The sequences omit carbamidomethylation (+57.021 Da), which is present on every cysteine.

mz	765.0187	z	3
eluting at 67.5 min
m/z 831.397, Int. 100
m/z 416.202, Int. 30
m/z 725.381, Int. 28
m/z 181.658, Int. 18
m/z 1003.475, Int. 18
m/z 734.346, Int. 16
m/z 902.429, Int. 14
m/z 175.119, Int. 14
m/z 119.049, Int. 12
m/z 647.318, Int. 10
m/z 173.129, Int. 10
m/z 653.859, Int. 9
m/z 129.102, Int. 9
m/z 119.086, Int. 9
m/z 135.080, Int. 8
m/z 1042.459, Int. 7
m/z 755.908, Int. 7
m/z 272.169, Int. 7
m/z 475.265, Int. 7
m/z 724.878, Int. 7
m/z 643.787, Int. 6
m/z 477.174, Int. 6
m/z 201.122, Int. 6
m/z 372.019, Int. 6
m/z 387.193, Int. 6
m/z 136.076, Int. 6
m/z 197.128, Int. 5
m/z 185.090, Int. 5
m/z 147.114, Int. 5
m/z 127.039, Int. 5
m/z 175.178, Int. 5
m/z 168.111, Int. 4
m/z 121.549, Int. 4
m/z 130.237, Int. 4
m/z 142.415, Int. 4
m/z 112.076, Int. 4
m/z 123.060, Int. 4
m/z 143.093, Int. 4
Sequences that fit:
#1 ASCLNSDGLSDGLTAPSGDAQTR (90%)
Modified residues: only the fixed ones
Share of listed intensity explained: 54%
Bonds covered: 7 of 22
Explained peaks:
175.119	y1 +R
475.265	y4 +AQT
647.318	y6 +GD
734.346	y7 +S
831.397	y8 +P
416.202	y8++
902.429	y9 +A
1003.475	y10 +T
387.193	y3-NH3
173.129	internal LS-CO
201.122	internal LS

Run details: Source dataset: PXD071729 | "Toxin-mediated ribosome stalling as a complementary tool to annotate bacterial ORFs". Sample from Mycobacterium tuberculosis H37Rv. Enzymatic digestion was performed using trypsin. MS/MS acquired on Orbitrap Eclipse.